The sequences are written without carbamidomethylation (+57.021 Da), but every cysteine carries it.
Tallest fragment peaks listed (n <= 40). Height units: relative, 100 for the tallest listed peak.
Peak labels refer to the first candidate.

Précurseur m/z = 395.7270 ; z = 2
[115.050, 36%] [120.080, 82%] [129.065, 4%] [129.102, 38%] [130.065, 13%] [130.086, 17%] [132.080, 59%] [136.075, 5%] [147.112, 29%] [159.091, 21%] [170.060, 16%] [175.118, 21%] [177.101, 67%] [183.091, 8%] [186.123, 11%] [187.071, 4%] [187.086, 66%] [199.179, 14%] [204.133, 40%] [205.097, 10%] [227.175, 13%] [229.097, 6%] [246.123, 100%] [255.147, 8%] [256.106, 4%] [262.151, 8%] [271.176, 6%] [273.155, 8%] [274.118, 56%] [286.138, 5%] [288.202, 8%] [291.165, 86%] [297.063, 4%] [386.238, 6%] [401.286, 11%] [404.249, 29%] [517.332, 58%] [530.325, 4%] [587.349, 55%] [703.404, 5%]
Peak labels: y1 +K at 147.112; y2 +G at 204.133; y3 +S at 291.165; y4 +L at 404.249; y5 +L at 517.332; y6 +W at 703.404; b2 +SW at 274.118; y1-H2O at 129.102; y1-NH3 at 130.086; y2-H2O at 186.123; y3-H2O at 273.155; y4-H2O at 386.238; b2-H2O at 256.106; a2 at 246.123; internal LL-CO at 199.179; internal LL at 227.175; immonium W at 159.091
Potential peptides:
1) SWLLSGK [70%]
2) SWLISGK [25%]
These differ only by I and L, which have the same mass.

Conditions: The protease here was trypsin. For these measurements the instrument was Q Exactive and fragmentation was done by HCD.